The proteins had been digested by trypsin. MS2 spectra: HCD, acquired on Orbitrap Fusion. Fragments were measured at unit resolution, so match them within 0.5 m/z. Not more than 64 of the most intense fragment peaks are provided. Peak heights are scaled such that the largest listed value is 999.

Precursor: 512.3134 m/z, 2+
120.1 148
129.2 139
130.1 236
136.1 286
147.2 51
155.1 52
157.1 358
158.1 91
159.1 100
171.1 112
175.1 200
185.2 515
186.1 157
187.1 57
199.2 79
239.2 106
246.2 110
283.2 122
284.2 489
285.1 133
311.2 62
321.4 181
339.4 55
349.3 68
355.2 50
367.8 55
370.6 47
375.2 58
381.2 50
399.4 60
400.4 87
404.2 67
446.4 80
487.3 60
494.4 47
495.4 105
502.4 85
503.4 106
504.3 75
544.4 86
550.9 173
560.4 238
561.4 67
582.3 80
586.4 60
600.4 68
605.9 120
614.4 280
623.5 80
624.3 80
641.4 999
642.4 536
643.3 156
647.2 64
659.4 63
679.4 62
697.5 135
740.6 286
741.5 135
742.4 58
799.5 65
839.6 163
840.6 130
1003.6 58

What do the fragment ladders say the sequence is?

Since the precursor at m/z 512.3134 has charge 2+, its neutral mass is 1022.612 Da.

The y ladder begins at 19.018 (water plus a proton) and is read from the C-terminus:
y1 147.2: +128.2 = K/Q
y2 246.2: +99.0 = V
y4 400.4: +154.2 = maybe G + P; order not shown
y5 487.3: +86.9 = S
y6 544.4: +57.1 = G
y7 641.4: +97.0 = P
y8 740.6: +99.2 = V
y9 839.6: +99.0 = V
Going from the last y ion to the whole peptide (MH+): 184.0 = maybe A + L/I, or P + S; order not shown

Reading from the N-terminal end, the b series starts at a proton (1.007):
b2 185.2: +184.2 = maybe A + L/I, or P + S; order not shown
b3 284.2: +99.0 = V

These steps get as far as <gap 184.2>VVPGS<gap 154.2>V(K/Q), leaving the gaps open.

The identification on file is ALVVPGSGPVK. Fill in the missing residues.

The gap of 184.2 is AL, calculated 184.121.
The gap of 154.2 is GP, calculated 154.074.
Total: 1022.612 Da calculated, 1022.612 Da from the precursor.

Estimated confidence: very strong, 99%
What each peak is: 641.4 y7, 642.4 y7 13C, 185.2 b2, 284.2 b3, 157.1 a2, 740.6 y8, 130.1 y1-NH3, 321.4 y7 2+, 839.6 y9, 129.2 y1-H2O, 741.5 y8 13C, 246.2 y2, 503.4 precursor-H2O 2+, 400.4 y4, 544.4 y6, 487.3 y5, 147.2 y1, 355.2 a4